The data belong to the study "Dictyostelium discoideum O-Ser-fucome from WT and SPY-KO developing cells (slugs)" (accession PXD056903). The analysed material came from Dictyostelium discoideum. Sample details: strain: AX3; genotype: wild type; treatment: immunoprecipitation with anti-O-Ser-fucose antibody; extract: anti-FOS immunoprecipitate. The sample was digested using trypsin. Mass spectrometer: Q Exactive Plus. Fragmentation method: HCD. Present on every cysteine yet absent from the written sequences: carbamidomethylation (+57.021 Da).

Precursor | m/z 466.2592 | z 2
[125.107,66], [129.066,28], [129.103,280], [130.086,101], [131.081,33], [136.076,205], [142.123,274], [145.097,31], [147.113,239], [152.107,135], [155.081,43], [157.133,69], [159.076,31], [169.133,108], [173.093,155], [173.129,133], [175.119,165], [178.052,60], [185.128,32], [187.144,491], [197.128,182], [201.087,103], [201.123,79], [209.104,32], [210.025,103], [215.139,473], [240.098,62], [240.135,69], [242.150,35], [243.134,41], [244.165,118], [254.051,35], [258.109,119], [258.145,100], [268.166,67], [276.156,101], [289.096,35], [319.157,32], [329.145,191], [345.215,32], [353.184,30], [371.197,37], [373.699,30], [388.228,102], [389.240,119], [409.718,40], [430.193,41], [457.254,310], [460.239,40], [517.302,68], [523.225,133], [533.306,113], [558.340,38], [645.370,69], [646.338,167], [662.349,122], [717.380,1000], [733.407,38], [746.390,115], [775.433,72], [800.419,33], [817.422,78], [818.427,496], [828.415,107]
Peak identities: 147.113 y1; 276.156 y2; 389.240 y3; 517.302 y4; 646.338 y5; 717.380 y6; 818.427 y7; 409.718 y7++; 215.139 b2; 129.103 y1-H2O; 130.086 y1-NH3; 258.145 y2-H2O; 800.419 y7-H2O; 197.128 b2-H2O; 268.166 b3-H2O; 187.144 a2; 457.254 p-H2O++; 145.097 internal-TA-CO; 155.081 internal-TA-H2O; 173.093 internal-TA; 201.087 internal-AE; 240.098 internal-EQ-H2O; 242.150 internal-QI; 243.134 internal-IE; 258.109 internal-EQ; 329.145 internal-AEQ; 430.193 internal-TAEQ
Putative peptide: LTAEQIEK, probability 0.99
Modified residues: none; Theoretical neutral mass: 930.5022 Da; Precursor error: +1.8 ppm; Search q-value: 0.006; Species: Dictyostelium discoideum; Measured neutral mass: 930.504 Da; Order taken from the database: none